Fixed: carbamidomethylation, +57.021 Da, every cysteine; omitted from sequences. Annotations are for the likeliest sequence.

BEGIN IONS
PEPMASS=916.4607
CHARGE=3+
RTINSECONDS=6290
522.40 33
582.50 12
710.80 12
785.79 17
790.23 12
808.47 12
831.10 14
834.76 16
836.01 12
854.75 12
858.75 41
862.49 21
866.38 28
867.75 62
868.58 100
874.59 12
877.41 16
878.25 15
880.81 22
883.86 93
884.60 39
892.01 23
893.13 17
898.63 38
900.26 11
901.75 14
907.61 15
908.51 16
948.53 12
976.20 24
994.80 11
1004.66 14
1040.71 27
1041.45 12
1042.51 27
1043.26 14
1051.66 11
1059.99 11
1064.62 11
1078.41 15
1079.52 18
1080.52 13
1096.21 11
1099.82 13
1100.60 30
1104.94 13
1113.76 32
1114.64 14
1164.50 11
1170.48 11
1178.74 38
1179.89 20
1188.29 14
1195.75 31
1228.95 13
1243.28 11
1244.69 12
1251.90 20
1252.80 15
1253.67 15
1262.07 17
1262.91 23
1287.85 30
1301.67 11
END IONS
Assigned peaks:
522.40 y4
866.38 y8
1040.71 y10
785.79 y15^2
1079.52 b10
1178.74 b11
854.75 b16^2
1078.41 b21^2
1113.76 b22^2
1251.90 b24^2
948.53 b9-H2O
1080.52 b10 13C
1179.89 b11 13C
Call: (+27.99)-VPPETIDSVIVGNVMQSSSDAAYLAR (uncertain, 40%); alternatively something else (uncertain, 60%)
Precursor neutral mass: 2746.360 Da

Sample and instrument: The sample comes from Mus musculus. Conditions of this sample: material: heart; extract: phosphopeptide enrichment (Fe-IMAC); method: LTQ Orbitrap Velos, CID ion trap MS/MS. The proteins underwent trypsin digestion. Fragmentation technique: CID. Fragments were measured at unit resolution, so match them within 0.5 m/z.